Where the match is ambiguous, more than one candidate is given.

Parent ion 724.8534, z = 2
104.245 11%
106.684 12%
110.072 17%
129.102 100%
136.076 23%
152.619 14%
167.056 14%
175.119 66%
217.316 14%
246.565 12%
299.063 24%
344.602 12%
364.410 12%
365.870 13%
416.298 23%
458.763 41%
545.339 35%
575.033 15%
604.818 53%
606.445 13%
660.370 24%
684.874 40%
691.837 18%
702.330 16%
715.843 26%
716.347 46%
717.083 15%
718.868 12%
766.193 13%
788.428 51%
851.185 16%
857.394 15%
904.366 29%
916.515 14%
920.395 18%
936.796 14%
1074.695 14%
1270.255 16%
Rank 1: (-17.03)-QEYEKQDELKR (prob. 99%)
PTMs: cyclisation to pyroglutamate on the N-terminus; Elemental formula: C62H97N17O23; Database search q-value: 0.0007; Protein match: Cullin-associated NEDD8-dissociated protein 1 (Cand1, Q9VKY2); Protein's organism: Drosophila melanogaster
Ions assigned: 136.076: Y immonium, 175.119: y1, 416.298: y3, 458.763: y7^2, 545.339: y4, 604.818: y9^2, 660.370: y5, 715.843: p-18^2, 716.347: p-17^2, 788.428: y6, 904.366: b7, 916.515: y7

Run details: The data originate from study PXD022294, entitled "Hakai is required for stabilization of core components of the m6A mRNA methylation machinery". Taxonomy: Drosophila melanogaster. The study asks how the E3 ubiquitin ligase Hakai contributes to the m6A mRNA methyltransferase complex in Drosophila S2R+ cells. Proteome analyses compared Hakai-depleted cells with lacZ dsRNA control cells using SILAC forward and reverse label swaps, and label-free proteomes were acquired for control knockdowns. Sample details: strain: S2R+; material: cells; genotype: control knockdown (lacZ dsRNA). Digestion was done with trypsin. The fragmentation method was HCD, and the measurements were made on Q Exactive Plus.